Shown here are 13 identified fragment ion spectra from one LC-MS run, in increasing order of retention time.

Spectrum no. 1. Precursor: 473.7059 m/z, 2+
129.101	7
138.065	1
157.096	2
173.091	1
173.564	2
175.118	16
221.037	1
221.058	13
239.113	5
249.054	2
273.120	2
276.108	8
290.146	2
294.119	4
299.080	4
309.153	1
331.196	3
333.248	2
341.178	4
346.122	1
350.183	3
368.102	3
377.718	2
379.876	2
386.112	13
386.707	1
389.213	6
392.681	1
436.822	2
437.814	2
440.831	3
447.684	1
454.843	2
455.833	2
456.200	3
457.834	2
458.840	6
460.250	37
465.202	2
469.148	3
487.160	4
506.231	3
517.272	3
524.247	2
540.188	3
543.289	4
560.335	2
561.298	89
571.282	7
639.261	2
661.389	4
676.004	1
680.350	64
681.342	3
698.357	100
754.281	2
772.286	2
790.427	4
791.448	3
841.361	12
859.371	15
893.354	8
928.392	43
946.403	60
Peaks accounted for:
y1+ +R	175.118
y2+ +D	290.146
y3+ +V	389.213
y4+ +A	460.250
y5+ +T	561.298
y6+ +H	698.357
y7+ +C[+58.0055]	859.371
b2+ +SC[+58.0055]	249.054
b3+ +H	386.112
b4+ +T	487.160
b7+ +AVD	772.286
y2-NH3+	273.120
y5-H2O+	543.289
y6-H2O+	680.350
y7-H2O+	841.361
b3-H2O+	368.102
b4-H2O+	469.148
b5-H2O+	540.188
b6-H2O+	639.261
b7-H2O+	754.281
a2+	221.058
p+	946.403
int(TA)	173.091
int(HT)	239.113
int(C[+58.0055]H)	299.080
Peptide candidates: {"SC[+58.0055]HTAVDR": 0.90}

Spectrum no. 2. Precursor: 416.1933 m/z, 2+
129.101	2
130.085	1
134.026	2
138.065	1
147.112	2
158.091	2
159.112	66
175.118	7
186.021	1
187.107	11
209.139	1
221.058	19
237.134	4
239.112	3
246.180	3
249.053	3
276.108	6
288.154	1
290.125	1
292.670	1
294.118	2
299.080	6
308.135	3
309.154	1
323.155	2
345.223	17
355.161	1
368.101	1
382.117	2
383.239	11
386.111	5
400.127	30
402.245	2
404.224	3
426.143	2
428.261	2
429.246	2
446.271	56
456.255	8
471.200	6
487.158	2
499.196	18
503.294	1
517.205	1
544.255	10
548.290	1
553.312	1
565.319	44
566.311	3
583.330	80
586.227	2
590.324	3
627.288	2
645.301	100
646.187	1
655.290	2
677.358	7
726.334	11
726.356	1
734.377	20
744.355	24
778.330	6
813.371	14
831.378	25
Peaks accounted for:
y1+ +R	175.118
y3+ +GL	345.223
y4+ +T	446.271
y5+ +H	583.330
b2+ +SC[+58.0055]	249.053
b3+ +H	386.111
b4+ +T	487.158
y1-NH3+	158.091
y4-H2O+	428.261
y4-NH3+	429.246
y5-H2O+	565.319
y6-H2O+	726.334
b3-H2O+	368.101
a2+	221.058
p+	831.378
int(HT)	239.112
int(C[+58.0055]H)	299.080
int(C[+58.0055]HT-H2O)	382.117
int(C[+58.0055]HT)	400.127
Peptide candidates: {"SC[+58.0055]HTGLR": 0.90}

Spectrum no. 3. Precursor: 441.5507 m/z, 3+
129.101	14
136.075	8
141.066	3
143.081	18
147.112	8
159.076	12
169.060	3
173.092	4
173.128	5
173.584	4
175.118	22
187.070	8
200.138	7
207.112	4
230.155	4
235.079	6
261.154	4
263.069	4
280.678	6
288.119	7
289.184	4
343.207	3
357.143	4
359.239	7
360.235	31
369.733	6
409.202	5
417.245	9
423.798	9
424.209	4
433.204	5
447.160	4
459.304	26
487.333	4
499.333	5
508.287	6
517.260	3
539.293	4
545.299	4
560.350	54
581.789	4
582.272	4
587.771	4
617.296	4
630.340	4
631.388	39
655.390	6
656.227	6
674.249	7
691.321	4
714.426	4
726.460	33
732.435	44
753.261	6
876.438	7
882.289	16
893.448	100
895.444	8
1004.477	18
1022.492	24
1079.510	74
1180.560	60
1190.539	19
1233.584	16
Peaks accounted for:
y1+ +R	175.118
y3+ +GK	360.235
y4+ +V	459.304
y4++	230.155
y5+ +T	560.350
y5++	280.678
y6+ +A	631.388
y7+ +T	732.435
y8+ +C[+58.0055]	893.448
y9+ +E	1022.492
y10+ +G	1079.510
y11+ +T	1180.560
b2+ +AA	143.081
y3-NH3+	343.207
y7-H2O+	714.426
y9-H2O+	1004.477
y11-NH3++	582.272
y12-H2O+	1233.584
y12-H2O++	617.296
b7-H2O+	674.249
int(TG-H2O)	141.066
int(TG)	159.076
int(GE-H2O)	169.060
int(AT)	173.092
int(GE)	187.070
int(C[+58.0055]T)	263.069
int(TGE)	288.119
Peptide candidates: {"AATGEC[+58.0055]TATVGKR": 0.90}

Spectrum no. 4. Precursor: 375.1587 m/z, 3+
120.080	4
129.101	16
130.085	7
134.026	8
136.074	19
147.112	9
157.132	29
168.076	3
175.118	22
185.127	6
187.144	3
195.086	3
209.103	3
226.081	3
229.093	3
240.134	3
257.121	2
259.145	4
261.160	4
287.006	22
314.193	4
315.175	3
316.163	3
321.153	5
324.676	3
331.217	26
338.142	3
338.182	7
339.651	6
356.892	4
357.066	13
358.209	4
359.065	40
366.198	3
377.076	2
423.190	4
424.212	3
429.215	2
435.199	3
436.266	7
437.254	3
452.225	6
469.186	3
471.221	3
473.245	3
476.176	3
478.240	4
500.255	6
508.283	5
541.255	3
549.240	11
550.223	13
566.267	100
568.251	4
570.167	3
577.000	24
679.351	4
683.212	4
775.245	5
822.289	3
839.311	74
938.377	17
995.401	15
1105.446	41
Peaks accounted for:
y1+ +R	175.118
y2+ +R	331.217
y4++ +AD	259.145
y5++ +C[+58.0055]	339.651
y6+ +C[+58.0055]	839.311
y7+ +V	938.377
y8+ +G	995.401
y2-NH3+	314.193
y3-NH3+	429.215
y4-NH3+	500.255
y6-NH3+	822.289
b2-H2O+	168.076
Peptide candidates: {"QGVC[+58.0055]C[+58.0055]ADRR": 0.90}

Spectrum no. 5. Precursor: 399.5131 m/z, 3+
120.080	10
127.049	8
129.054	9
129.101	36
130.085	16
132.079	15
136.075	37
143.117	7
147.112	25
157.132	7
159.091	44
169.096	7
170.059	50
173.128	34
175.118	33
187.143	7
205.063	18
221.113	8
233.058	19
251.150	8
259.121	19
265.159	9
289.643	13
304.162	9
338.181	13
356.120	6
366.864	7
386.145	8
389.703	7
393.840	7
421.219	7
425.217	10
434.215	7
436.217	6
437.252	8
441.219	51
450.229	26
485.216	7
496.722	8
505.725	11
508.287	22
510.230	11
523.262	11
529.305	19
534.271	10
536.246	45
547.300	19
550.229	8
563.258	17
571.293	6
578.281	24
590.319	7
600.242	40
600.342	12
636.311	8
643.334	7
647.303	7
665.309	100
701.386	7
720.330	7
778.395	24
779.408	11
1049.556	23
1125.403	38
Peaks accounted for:
y1+ +R	175.118
y2+ +E	304.162
y3+ +H	441.219
y3++	221.113
y4+ +H	578.281
y4++	289.643
y5+ +S	665.309
y6+ +L	778.395
y6++	389.703
y7++ +A	425.217
y8++ +C[+58.0055]	505.725
y5-H2O+	647.303
y8-H2O++	496.722
p-NH3+++	393.840
int(LSH)	338.181
W immonium	159.091
Peptide candidates: {"WC[+58.0055]ALSHHER": 0.90}

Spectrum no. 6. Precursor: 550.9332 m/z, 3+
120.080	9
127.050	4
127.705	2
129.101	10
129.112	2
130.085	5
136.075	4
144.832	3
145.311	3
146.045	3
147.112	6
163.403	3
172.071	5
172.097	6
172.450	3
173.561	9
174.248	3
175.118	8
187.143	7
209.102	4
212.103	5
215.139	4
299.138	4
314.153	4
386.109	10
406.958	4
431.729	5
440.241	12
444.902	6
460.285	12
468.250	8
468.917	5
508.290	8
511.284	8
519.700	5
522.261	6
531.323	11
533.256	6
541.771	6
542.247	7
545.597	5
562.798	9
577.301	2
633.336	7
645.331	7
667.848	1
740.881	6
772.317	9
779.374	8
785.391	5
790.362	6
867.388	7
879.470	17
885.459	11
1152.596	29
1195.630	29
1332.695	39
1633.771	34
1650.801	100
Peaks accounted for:
y1+ +R	175.118
y4+ +VVS	460.285
y5+ +A	531.323
y8+ +PNH	879.470
y8++	440.241
y11+ +AMA	1152.596
y12++ +L	633.336
y13+++ +H	468.250
b3+ +SC[+58.0055]H	386.109
b7+	772.317
y8-NH3++	431.729
R immonium	129.112
Peptide candidates: {"SC[+58.0055]HLAMAPNHAVVSR": 0.90}

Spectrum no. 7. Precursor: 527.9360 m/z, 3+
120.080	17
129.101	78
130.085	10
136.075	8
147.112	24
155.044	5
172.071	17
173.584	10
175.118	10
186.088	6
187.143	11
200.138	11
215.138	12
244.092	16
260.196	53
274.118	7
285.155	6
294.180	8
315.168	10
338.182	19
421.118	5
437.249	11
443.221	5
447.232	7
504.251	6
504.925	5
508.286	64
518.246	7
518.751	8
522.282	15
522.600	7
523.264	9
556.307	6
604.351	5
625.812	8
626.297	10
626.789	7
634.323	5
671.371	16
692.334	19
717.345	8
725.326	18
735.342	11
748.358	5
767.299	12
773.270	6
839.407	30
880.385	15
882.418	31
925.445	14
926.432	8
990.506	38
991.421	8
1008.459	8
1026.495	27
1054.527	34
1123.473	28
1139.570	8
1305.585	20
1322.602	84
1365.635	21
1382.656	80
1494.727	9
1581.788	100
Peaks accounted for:
y1+ +K	147.112
y2+ +L	260.196
y4+ +FD	522.282
y7+ +C[+58.0055]NK	925.445
y8+ +T	1026.495
y9+ +L	1139.570
y10++ +Q	634.323
y11+ +D	1382.656
b2+ +AK	200.138
b3+ +D	315.168
b4+ +Q	443.221
b5+ +L	556.307
b11+	1322.602
y1-H2O+	129.101
y1-NH3+	130.085
y10-NH3++	625.812
y11-NH3+	1365.635
b11-NH3+	1305.585
p+	1581.788
F immonium	120.080
Peptide candidates: {"AKDQLTC[+58.0055]NKFDLK": 0.90}

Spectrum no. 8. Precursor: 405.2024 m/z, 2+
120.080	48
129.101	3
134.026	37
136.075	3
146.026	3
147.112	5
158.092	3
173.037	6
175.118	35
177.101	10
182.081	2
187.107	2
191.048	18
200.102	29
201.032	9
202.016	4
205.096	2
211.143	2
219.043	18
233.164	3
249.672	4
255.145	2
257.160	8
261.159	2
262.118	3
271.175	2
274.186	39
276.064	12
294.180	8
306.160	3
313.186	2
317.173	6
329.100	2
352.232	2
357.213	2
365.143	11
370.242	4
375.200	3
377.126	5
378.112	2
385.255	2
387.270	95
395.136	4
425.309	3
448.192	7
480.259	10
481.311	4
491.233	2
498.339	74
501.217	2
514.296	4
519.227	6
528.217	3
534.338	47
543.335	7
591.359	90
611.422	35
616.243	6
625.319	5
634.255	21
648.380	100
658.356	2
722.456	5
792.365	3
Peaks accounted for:
y1+ +R	175.118
y2+ +V	274.186
y3+ +L	387.270
y4+ +F	534.338
y5+ +G	591.359
y6+ +G	648.380
b2+ +C[+58.0055]G	219.043
b3+ +G	276.064
y1-NH3+	158.092
y2-NH3+	257.160
y3-NH3+	370.242
b2-H2O+	201.032
a1+	134.026
a2+	191.048
int(GF-CO)	177.101
int(GF)	205.096
int(FL-CO)	233.164
int(FL)	261.159
int(GGF)	262.118
int(GGFL)	375.200
F immonium	120.080
Peptide candidates: {"C[+58.0055]GGFLVR": 0.90}

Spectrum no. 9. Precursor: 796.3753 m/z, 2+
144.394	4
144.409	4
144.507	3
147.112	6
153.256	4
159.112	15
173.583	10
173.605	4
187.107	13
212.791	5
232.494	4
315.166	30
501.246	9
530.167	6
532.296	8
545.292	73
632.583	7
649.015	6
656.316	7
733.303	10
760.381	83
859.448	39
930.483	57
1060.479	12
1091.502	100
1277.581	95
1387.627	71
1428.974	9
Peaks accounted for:
y1+ +K	147.112
y5+	545.292
y7+ +SQ	760.381
y8+ +V	859.448
y9+ +A	930.483
y10+ +C[+58.0055]	1091.502
y11+ +W	1277.581
b2+ +SV	187.107
b3+ +Q	315.166
b4+ +W	501.246
b6+ +C[+58.0055]A	733.303
y6-NH3+	656.316
y12-H2O+	1387.627
a2+	159.112
Peptide candidates: {"SVQWC[+58.0055]AVSQPEATK": 0.90}

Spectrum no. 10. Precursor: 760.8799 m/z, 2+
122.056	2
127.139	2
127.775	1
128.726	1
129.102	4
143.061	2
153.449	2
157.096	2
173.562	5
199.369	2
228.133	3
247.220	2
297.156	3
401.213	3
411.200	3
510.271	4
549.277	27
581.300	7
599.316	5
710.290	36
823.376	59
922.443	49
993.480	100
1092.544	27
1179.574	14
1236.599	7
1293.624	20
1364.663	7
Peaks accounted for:
y4+	549.277
y5+ +C[+58.0055]	710.290
y6+ +L	823.376
y7+ +V	922.443
y8+ +A	993.480
y9+ +V	1092.544
y10+ +S	1179.574
y11+ +G	1236.599
y12+ +G	1293.624
y13+ +A	1364.663
b2+ +GV	157.096
b3+ +A	228.133
b8+	599.316
b6-H2O+	411.200
b7-H2O+	510.271
b8-H2O+	581.300
a2+	129.102
Peptide candidates: {"GVAGGSVAVLC[+58.0055]PYNR": 0.90}

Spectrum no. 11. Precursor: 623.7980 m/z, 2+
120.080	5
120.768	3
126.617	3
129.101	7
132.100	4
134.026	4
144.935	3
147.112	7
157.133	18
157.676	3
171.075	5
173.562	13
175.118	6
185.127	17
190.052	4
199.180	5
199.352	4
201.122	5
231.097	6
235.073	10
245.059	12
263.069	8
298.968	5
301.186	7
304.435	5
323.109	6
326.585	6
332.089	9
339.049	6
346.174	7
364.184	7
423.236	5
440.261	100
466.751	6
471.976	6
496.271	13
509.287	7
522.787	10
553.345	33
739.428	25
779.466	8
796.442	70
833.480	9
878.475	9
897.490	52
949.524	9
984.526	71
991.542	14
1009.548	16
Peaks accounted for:
y1+ +R	175.118
y4+ +PAP	440.261
y5+ +I	553.345
y6+ +W	739.428
y7+ +G	796.442
y8+ +T	897.490
y9+ +S	984.526
b2+ +C[+58.0055]T	263.069
y4-NH3+	423.236
b2-H2O+	245.059
b3-H2O+	332.089
a1+	134.026
a2+	235.073
Peptide candidates: {"C[+58.0055]TSTGWIPAPR": 0.90}

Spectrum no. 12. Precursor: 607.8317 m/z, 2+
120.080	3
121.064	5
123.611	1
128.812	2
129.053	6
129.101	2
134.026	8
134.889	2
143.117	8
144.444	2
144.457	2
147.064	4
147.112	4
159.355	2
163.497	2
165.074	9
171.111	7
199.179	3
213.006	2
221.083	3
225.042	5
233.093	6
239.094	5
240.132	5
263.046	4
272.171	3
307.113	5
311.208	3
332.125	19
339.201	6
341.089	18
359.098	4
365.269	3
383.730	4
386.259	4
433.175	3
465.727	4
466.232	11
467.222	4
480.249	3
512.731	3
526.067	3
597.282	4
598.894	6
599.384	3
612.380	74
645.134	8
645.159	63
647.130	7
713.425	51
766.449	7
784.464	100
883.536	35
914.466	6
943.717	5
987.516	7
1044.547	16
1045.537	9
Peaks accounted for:
y5+	612.380
y6+ +T	713.425
y7+ +A	784.464
y8+ +V	883.536
y9+ +C[+58.0055]	1044.547
b2+ +GL	171.111
b3+ +C[+58.0055]	332.125
y7-H2O+	766.449
y7-H2O++	383.730
a2+	143.117
int(C[+58.0055]VAT)	433.175
Peptide candidates: {"GLC[+58.0055]VATPVQLR": 0.90}

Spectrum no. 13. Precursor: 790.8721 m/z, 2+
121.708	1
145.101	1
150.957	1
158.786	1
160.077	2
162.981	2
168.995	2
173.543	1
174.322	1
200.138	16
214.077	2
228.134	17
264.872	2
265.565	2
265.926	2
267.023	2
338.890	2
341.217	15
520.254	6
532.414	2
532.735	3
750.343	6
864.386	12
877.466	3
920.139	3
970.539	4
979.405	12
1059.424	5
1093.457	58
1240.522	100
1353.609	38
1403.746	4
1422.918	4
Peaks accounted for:
y4+	520.254
y6+ +TE	750.343
y7+ +N	864.386
y8+ +D	979.405
y9+ +N	1093.457
y10+ +F	1240.522
y11+ +L	1353.609
b2+ +NL	228.134
b3+ +L	341.217
a2+	200.138
Peptide candidates: {"NLLFNDNTEC[+58.0055]LAR": 0.90}

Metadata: Sample origin: Homo sapiens. Proteomic characterisation of human kidney matrix stones to describe their protein composition. Three stones from patients with nephrolithiasis were each analysed in up to three technical replicate LC-MS/MS runs, without a comparison group. Stones ground on dry ice, extracted in guanidine HCl/EDTA, FASP with trypsin digestion, C18 and SDB-RPS StageTip cleanup; nanoLC-MS/MS on Orbitrap Fusion, EasySpray C18, positive mode DDA top 20 HCD. Proteins were cut into peptides with trypsin. Acquisition instrument: Orbitrap Fusion.